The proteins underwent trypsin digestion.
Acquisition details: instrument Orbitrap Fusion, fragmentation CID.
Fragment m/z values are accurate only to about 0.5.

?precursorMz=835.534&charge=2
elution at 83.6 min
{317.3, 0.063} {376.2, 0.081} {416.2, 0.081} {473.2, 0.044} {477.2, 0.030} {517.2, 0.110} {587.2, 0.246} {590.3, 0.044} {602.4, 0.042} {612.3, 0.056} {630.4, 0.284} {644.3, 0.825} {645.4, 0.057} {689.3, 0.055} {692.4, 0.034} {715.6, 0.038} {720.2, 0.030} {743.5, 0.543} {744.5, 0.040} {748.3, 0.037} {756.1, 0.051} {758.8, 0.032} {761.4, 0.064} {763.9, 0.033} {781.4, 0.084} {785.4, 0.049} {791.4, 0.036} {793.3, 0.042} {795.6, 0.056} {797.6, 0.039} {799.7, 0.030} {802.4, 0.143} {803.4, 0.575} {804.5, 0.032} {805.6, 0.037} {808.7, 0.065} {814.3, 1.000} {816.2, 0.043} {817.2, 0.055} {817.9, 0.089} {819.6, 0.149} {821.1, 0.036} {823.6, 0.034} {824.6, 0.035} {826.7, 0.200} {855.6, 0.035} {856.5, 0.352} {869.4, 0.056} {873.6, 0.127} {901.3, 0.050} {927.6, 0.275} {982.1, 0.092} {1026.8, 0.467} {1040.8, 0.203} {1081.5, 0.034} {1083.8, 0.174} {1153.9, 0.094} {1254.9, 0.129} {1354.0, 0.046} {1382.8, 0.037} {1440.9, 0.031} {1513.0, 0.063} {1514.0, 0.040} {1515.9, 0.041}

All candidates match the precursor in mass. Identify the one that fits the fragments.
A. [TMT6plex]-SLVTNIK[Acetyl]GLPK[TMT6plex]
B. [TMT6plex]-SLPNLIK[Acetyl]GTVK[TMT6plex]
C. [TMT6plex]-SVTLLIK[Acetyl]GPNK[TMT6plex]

Final answer: C, [TMT6plex]-SVTLLIK[Acetyl]GPNK[TMT6plex].

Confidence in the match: firm, 99%
Assignments:
| m/z | ion |
|---|---|
| 317.3 | b_1 |
| 376.2 | y_1 |
| 416.2 | b_2 |
| 473.2 | y_2-NH3 |
| 517.2 | b_3 |
| 587.2 | y_3 |
| 602.4 | a_4 |
| 612.3 | b_4-H2O |
| 630.4 | b_4 |
| 644.3 | y_4 |
| 645.4 | y_4 isotope |
| 743.5 | b_5 |
| 744.5 | b_5 isotope |
| 797.6 | y_5-NH3 |
| 814.3 | y_5 |
| 826.7 | prec-H2O 2+ |
| 856.5 | b_6 |
| 927.6 | y_6 |
| 1026.8 | b_7 |
| 1040.8 | y_7 |
| 1083.8 | b_8 |
| 1153.9 | y_8 |
| 1254.9 | y_9 |
| 1354.0 | y_10 |